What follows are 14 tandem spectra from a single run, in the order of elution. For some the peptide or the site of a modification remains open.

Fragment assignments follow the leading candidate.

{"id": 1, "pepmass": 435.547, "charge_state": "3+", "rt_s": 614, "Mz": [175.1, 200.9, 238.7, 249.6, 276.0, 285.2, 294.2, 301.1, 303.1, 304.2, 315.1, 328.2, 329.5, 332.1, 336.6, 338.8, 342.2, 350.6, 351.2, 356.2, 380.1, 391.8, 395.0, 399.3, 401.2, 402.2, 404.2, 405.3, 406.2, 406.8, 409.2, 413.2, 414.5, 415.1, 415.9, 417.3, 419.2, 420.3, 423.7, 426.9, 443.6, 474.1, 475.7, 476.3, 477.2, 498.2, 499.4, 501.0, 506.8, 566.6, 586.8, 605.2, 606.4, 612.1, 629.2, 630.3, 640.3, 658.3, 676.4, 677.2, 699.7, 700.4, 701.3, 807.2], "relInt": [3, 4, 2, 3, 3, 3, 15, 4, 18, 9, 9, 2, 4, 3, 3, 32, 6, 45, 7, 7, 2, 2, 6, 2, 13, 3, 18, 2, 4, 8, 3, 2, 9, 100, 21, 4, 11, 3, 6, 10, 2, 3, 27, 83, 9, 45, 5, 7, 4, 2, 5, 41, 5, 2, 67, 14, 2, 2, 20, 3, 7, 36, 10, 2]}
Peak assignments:
- 415.1: b_8^2+
- 476.3: y_4
- 629.2: b_6
- 498.2: b_5
- 350.6: b_7^2+
- 605.2: y_5
- 700.4: b_7
- 338.8: y_6^2+
- 676.4: y_6
- 303.1: y_5^2+
- 404.2: y_7^2+
- 630.3: b_6 isotope
- 401.2: y_3-H2O
- 419.2: y_3
- 701.3: b_7 isotope
- 477.2: y_4 isotope
- 315.1: b_6^2+
- 356.2: b_3
- 606.4: y_5 isotope
- 499.4: b_5 isotope
- 175.1: y_1
- 409.2: b_4-H2O
- 677.2: y_6 isotope
- 420.3: y_3 isotope
- 807.2: y_7
- 328.2: a_3
Ranking:
1. KVQAAMAEGDER	99%
Elemental formula: C52H89N17O20S; Calculated monoisotopic mass: 1303.6190 Da; Neutral mass: 1303.619 Da; Order taken from the database: K1-Q3, D10-E11

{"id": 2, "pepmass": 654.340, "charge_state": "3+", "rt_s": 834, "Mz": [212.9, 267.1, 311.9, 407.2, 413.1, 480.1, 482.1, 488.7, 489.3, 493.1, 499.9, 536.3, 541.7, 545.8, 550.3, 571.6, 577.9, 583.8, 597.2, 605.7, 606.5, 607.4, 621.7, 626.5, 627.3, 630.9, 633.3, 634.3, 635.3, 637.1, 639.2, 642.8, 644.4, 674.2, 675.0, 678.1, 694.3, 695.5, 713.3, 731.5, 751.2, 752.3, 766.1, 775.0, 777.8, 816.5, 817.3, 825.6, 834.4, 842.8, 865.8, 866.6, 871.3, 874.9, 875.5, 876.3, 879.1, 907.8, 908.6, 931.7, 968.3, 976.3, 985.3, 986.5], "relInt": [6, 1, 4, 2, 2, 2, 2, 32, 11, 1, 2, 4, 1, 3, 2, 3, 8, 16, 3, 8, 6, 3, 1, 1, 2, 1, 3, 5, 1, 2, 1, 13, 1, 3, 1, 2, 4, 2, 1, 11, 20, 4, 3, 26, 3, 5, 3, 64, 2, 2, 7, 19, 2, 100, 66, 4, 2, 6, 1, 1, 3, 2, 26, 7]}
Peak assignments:
- 874.9: y_16^2+
- 825.6: y_15^2+
- 488.7: y_9^2+
- 775.0: y_14^2+
- 985.3: b_9
- 751.2: y_7
- 583.8: y_16^3+
- 731.5: y_13^2+
- 605.7: b_11^2+
- 986.5: b_9 isotope
- 907.8: b_17^2+
- 634.3: b_12^2+
- 752.3: y_7 isotope
- 694.3: y_6
- 536.3: y_4
- 545.8: y_10^2+
- 777.8: b_15^2+
- 674.2: y_12^2+
- 413.1: b_4
- 976.3: y_9
- 871.3: b_8
- 695.5: y_6 isotope
Ranking:
1. VIVTSNKENPQGSAEIM[Oxidation]K	99%
Elemental formula: C82H141N23O30S; Calculated monoisotopic mass: 1959.9935 Da; Neutral mass: 1959.998 Da; Order taken from the database: V1-I2, K7-E8, P10-Q11, S13-A14, I16-M17

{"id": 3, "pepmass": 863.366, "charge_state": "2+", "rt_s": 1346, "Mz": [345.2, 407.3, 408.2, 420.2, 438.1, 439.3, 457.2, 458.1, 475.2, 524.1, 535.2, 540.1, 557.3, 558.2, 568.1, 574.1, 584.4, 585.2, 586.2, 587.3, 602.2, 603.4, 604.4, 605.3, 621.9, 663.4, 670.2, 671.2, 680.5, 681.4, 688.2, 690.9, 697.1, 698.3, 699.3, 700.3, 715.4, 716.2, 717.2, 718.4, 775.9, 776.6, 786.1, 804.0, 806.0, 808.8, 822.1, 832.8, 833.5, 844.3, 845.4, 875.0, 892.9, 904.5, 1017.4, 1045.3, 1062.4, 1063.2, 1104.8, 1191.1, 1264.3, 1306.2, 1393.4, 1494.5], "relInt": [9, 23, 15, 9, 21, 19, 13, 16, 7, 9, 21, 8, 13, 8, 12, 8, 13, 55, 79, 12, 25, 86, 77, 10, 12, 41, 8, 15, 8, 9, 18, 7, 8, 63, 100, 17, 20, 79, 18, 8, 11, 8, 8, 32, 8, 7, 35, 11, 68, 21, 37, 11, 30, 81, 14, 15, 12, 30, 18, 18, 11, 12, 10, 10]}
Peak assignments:
- 904.5: y_9
- 833.5: y_8
- 663.4: y_6
- 822.1: b_7
- 1063.2: b_10
- 535.2: y_5
- 1104.8: y_11
- 1045.3: b_10-H2O
- 1017.4: y_10
- 1494.5: b_14
- 1393.4: b_13 or y_13
- 420.2: y_4
- 776.6: y_7
- 806.0: y_15^2+
Ranking:
1. DGC[Carbamidomethyl]EC[Carbamidomethyl]SIAGLQDSTGR	99%
Elemental formula: C65H108N22O29S2; Calculated monoisotopic mass: 1724.7094 Da; Neutral mass: 1724.717 Da; Order taken from the database: G2-C5, S13-T14, G15-R16

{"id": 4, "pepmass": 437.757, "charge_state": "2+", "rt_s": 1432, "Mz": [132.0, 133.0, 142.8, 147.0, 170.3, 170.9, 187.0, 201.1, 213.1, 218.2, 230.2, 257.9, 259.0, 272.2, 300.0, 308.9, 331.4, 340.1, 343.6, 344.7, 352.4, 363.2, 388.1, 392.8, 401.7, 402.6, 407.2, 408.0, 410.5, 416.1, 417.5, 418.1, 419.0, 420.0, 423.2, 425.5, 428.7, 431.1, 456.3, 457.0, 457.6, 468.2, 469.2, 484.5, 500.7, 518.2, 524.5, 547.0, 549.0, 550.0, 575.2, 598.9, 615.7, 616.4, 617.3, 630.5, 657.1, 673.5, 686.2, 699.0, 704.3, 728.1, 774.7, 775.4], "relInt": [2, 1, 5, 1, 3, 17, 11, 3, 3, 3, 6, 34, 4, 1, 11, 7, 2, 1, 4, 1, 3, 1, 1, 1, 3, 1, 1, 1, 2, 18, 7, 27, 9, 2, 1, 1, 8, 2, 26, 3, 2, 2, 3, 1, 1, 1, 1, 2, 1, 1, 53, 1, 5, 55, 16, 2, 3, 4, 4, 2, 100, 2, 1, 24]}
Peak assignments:
- 704.3: y_6
- 575.2: y_5
- 775.4: y_7
- 170.9: b_2
- 300.0: b_3
- 428.7: precursor-H2O^2+
- 686.2: y_6-H2O
- 657.1: b_6
- 201.1: y_2-NH3
Ranking:
1. VAEPFLAK	98%
Elemental formula: C42H67N9O11; Calculated monoisotopic mass: 873.4960 Da; Neutral mass: 873.499 Da; Order taken from the database: P4-L6, A7-K8

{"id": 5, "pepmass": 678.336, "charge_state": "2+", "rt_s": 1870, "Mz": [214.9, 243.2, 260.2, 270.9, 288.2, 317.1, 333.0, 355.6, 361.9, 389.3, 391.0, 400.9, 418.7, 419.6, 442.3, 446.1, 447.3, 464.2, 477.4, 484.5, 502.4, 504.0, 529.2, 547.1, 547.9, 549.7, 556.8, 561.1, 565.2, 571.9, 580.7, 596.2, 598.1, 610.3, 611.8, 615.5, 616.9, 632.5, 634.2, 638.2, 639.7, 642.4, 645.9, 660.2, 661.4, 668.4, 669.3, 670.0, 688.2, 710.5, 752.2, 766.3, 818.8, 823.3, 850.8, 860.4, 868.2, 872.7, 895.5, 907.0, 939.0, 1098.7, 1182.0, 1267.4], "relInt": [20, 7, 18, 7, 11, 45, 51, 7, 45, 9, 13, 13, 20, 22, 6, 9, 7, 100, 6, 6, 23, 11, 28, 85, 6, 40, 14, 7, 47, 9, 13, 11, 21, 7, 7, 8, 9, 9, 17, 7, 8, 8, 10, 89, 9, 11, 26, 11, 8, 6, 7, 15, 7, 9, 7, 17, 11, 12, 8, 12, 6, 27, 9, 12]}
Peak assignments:
- 549.7: y_10^2+
- 1098.7: y_10
- 669.3: precursor-H2O^2+
- 502.4: y_4
- 872.7: y_8
- 668.4: b_6
- 389.3: y_3
- 688.2: y_6
Ranking:
1. C[Carbamidomethyl]PPELAADLVDR	90%
Elemental formula: C57H94N16O20S; Calculated monoisotopic mass: 1354.6551 Da; Neutral mass: 1354.657 Da; Order taken from the database: C1-P2, P3-E4, L5-A6, A7-D8, V10-R12

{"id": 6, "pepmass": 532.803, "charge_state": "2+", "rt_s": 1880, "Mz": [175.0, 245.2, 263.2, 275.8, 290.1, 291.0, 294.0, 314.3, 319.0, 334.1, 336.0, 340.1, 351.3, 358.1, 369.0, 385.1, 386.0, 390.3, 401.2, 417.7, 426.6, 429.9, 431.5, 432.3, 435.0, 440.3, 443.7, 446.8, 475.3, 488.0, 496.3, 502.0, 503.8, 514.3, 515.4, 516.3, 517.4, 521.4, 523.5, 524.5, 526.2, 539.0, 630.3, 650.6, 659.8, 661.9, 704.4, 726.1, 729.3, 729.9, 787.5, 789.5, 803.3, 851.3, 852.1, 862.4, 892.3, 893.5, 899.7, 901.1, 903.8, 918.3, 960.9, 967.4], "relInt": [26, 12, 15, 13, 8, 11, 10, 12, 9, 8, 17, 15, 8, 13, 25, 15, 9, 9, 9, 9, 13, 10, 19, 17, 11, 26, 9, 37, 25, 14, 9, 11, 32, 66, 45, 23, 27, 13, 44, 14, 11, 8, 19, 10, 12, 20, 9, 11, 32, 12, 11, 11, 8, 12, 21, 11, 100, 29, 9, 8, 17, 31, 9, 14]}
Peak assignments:
- 892.3: y_7
- 523.5: precursor-H2O^2+
- 446.8: y_7^2+
- 729.3: y_6
- 918.3: b_8
- 630.3: y_5
- 336.0: b_3
Ranking:
1. TAYVQELLK	50%
2. TAYVQELIK	50%
The sequence fits with Ile and with Leu.
Neutral mass: 1063.591 Da

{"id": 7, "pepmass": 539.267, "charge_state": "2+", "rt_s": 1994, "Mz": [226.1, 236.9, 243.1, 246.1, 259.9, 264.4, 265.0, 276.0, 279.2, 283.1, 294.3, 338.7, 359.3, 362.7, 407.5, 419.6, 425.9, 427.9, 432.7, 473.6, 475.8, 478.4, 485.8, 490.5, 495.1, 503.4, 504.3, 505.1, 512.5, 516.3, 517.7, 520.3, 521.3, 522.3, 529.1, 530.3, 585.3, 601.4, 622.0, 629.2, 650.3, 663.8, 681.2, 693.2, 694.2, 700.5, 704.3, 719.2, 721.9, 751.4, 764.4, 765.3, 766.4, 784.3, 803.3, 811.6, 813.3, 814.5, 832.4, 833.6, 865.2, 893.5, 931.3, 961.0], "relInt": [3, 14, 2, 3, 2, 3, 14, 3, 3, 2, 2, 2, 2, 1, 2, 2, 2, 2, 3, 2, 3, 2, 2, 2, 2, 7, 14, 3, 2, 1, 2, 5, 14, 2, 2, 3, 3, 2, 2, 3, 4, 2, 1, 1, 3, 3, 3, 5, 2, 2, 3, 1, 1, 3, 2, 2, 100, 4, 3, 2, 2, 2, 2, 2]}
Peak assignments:
- 813.3: y_6
- 236.9: a_2
- 265.0: b_2
- 504.3: y_4-H2O
- 650.3: y_5
- 784.3: b_6
- 530.3: precursor-H2O^2+
- 505.1: y_4-H2O isotope
- 294.3: y_2
Ranking:
1. TYYQDIFK	99%
Elemental formula: C52H72N10O15; Calculated monoisotopic mass: 1076.5179 Da; Neutral mass: 1076.519 Da; Order taken from the database: T1-Y2, Q4-I6, F7-K8

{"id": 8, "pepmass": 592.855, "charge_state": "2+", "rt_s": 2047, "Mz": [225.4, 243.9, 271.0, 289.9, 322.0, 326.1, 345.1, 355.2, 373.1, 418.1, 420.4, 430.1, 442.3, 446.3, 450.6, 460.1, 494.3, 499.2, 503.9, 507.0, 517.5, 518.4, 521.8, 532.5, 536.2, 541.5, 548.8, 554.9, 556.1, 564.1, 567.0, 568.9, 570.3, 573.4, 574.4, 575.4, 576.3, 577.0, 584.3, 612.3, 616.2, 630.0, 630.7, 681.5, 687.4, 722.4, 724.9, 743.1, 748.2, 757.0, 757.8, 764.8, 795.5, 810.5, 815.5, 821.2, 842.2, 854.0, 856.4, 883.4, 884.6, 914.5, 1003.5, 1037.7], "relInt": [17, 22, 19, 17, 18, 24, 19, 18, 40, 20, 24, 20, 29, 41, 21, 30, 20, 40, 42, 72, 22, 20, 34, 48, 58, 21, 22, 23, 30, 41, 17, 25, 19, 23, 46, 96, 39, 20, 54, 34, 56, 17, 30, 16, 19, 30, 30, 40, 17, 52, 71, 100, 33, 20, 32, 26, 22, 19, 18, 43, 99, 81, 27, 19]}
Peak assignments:
- 914.5: y_9
- 616.2: y_6
- 446.3: y_4
- 722.4: b_8-NH3
- 271.0: b_3
- 687.4: y_7
Ranking:
1. NGVNLAGLVVTK	95%
Elemental formula: C52H93N15O16; Calculated monoisotopic mass: 1183.6925 Da; Neutral mass: 1183.695 Da; Order taken from the database: N1-V3, N4-L5, G7-L8, V9-K12

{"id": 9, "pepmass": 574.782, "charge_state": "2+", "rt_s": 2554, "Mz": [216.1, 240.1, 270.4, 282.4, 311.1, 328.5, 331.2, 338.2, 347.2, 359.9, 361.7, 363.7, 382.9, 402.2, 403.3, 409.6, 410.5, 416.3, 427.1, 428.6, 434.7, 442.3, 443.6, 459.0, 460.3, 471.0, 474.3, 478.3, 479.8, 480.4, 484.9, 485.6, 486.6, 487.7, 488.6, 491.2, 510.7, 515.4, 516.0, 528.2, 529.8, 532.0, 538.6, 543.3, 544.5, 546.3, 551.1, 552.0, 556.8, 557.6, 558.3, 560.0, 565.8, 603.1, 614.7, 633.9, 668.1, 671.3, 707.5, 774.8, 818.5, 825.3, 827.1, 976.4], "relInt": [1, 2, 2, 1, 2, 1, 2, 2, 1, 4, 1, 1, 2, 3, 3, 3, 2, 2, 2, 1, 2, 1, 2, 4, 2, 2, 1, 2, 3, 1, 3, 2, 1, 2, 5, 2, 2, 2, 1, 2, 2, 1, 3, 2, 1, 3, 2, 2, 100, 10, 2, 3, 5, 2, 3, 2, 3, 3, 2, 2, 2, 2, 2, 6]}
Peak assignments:
- 976.4: y_7
- 565.8: precursor-H2O^2+
- 488.6: y_7^2+
- 671.3: y_4
Ranking:
1. ATTGFWYFR	90%
Elemental formula: C57H73N13O13; Calculated monoisotopic mass: 1147.5451 Da; Neutral mass: 1147.549 Da; Order taken from the database: A1-T2, T3-F5, W6-R9

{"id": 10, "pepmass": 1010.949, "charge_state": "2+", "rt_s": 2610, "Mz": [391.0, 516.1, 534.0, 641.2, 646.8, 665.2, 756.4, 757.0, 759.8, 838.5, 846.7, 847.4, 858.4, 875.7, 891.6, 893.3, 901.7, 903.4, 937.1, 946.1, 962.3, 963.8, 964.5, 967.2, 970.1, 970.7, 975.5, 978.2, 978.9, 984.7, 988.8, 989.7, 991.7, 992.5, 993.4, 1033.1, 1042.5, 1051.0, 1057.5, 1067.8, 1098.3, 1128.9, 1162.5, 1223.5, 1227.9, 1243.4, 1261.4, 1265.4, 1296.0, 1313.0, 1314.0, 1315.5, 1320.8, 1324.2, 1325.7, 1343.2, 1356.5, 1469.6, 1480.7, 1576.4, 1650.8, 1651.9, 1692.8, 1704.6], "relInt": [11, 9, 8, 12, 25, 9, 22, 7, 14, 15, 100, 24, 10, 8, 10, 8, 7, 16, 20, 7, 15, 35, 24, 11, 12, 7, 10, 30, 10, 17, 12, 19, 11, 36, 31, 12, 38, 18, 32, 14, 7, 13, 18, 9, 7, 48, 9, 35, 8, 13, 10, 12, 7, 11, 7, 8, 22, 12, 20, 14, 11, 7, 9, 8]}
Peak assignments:
- 1243.4: y_11
- 1265.4: b_12
- 1057.5: y_9
- 964.5: b_9
- 1356.5: y_12
- 756.4: y_6
- 1469.6: y_13
- 641.2: y_5
- 391.0: y_3
- 665.2: b_6
- 893.3: b_8
- 534.0: b_5-H2O
- 901.7: y_16^2+
Ranking:
1. SMAFDIIDASDVDSYTDR	99%
Elemental formula: C85H129N21O34S; Calculated monoisotopic mass: 2019.8732 Da; Neutral mass: 2019.883 Da; Order taken from the database: S1-M2, A3-D5, S10-V12, S14-Y15, T16-R18

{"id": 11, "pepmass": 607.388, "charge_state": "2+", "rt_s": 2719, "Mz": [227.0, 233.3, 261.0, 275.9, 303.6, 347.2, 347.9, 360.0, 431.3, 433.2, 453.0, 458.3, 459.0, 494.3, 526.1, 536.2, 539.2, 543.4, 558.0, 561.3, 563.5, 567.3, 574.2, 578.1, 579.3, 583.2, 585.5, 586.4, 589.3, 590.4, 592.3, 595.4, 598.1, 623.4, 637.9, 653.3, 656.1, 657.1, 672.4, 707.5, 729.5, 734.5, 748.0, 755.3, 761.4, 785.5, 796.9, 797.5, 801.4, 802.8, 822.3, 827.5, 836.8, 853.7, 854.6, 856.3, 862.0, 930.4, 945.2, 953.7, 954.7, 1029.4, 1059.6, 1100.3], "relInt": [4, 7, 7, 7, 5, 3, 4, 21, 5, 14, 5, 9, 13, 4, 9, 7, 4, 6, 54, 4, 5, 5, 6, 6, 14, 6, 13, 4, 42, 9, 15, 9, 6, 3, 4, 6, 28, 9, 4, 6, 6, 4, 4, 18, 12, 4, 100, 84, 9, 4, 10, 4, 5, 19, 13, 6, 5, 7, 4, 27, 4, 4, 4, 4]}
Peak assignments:
- 558.0: b_5
- 656.1: y_6
- 360.0: b_3
- 755.3: y_7
- 459.0: b_4
- 657.1: y_6 isotope
- 261.0: b_2
- 598.1: precursor-H2O^2+
Ranking:
1. FIVVVPSIAIR	90%
Elemental formula: C59H100N14O13; Calculated monoisotopic mass: 1212.7594 Da; Neutral mass: 1212.761 Da; Order taken from the database: F1-I2, P6-R11

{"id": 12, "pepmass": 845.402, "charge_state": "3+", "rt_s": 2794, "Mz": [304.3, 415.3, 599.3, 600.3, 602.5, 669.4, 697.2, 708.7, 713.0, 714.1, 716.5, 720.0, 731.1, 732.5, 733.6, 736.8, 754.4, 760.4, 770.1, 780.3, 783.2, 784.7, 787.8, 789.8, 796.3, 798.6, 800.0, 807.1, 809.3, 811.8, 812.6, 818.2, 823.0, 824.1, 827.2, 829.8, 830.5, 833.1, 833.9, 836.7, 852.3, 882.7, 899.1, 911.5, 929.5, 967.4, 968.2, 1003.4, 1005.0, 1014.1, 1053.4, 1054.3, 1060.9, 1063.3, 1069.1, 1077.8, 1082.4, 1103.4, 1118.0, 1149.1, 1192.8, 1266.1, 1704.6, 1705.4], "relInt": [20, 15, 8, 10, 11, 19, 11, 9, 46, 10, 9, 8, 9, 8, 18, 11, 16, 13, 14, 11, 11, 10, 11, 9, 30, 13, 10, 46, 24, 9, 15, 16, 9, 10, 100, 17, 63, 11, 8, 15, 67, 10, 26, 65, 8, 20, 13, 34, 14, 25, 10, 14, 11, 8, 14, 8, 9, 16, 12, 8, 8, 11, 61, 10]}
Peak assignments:
- 911.5: y_17^2+
- 830.5: y_8
- 1704.6: b_17
- 713.0: b_8
- 1003.4: y_19^2+
- 796.3: b_16^2+
- 899.1: b_10
- 1014.1: b_21-H2O^2+
- 809.3: y_15-H2O^2+
- 669.4: y_12^2+
- 733.6: y_13^2+
- 1103.4: y_10
- 818.2: y_15^2+
- 770.1: b_9
- 968.2: y_18^2+
- 600.3: b_7
- 882.7: y_16^2+
- 1705.4: b_17 isotope
- 714.1: b_8 isotope
- 716.5: b_15^2+
- 789.8: y_14^2+
- 599.3: b_13^2+
Ranking:
1. AADAAEAIGEGLQSFC[Carbamidomethyl]IPGSVADER	99%
Elemental formula: C106H168N30O40S; Calculated monoisotopic mass: 2533.1755 Da; Neutral mass: 2533.184 Da; Order taken from the database: A1-E6, S14-F15, P18-R25

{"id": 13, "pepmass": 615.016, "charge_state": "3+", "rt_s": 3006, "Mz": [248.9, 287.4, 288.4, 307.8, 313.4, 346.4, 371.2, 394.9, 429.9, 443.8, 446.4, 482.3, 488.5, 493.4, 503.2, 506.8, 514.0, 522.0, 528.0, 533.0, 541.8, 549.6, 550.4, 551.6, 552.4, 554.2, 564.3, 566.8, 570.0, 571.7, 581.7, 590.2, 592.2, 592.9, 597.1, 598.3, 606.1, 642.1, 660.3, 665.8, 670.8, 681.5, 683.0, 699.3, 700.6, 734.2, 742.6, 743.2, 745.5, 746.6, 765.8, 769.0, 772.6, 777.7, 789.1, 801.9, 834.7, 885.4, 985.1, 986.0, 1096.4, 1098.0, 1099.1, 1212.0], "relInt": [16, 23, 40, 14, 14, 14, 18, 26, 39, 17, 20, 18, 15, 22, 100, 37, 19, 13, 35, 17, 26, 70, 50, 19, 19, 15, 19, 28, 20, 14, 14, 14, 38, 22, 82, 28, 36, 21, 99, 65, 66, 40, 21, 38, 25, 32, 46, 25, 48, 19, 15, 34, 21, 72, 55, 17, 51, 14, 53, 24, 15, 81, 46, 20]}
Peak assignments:
- 503.2: y_5
- 660.3: b_6
- 549.6: b_10^2+
- 670.8: b_12^2+
- 665.8: y_12^2+
- 745.5: y_7
- 288.4: y_2
- 429.9: y_8^2+
- 592.2: y_11^2+
- 699.3: b_13^2+
- 528.0: y_10^2+
- 734.2: b_14-H2O^2+
- 743.2: b_14^2+
- 493.4: b_9^2+
- 446.4: y_4
- 746.6: y_7 isotope
- 443.8: b_8^2+
- 765.8: y_14^2+
Ranking:
1. LSIQAFEPVLIEGSAIR	99%
Elemental formula: C84H139N21O25; Calculated monoisotopic mass: 1842.0251 Da; Neutral mass: 1842.026 Da; Order taken from the database: L1-I3, Q4-A5, I11-E12, I16-R17

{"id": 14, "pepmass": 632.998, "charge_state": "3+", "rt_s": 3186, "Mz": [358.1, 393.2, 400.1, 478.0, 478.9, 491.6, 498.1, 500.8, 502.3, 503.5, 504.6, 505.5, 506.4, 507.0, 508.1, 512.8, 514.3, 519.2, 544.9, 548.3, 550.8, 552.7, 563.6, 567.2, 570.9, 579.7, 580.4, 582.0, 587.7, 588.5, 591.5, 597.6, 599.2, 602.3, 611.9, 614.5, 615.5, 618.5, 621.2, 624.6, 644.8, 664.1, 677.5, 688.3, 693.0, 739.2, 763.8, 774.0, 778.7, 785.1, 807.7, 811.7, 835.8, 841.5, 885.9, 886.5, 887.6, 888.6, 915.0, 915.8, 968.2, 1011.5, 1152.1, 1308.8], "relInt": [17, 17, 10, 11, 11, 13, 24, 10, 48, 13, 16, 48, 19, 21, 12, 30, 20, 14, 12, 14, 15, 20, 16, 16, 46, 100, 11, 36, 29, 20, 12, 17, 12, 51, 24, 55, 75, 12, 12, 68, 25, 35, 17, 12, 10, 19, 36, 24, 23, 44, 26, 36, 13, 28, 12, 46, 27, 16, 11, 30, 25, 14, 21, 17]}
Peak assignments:
- 579.7: y_10^2+
- 615.5: y_11^2+
- 570.9: b_5 or y_10-H2O^2+
- 886.5: b_8
- 785.1: y_7
- 811.7: b_15^2+
- 664.1: b_13^2+ or y_12^2+
- 887.6: b_8 isotope
- 611.9: b_12-H2O^2+
- 739.2: b_7
- 393.2: y_7^2+
Ranking:
1. INFPVPAFPEGASFFTR	90%
Elemental formula: C92H129N21O23; Calculated monoisotopic mass: 1895.9570 Da; Neutral mass: 1895.972 Da; Order taken from the database: I1-P6, P9-E10, G11-F15, T16-R17

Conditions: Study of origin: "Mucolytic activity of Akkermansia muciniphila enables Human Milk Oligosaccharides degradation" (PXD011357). Taxonomy: Akkermansia muciniphila ATCC BAA-835. Cell pellets lysed in SDS/DTT buffer by sonication; 40 µg protein run on a Bis-Tris gel, each lane cut into 3 slices, in-gel trypsin digestion; nLC-MS/MS on LTQ-Orbitrap XL, MaxQuant label-free quantification. Recorded for this sample: strain: Muc T (ATCC BAA-835); material: cells; genotype: wild type; medium: basal medium with 0.5% purified mucin; time: 15 h. The protease here was trypsin. Acquired with CID fragmentation. Fragment masses are of low resolution, good to about 0.5 m/z.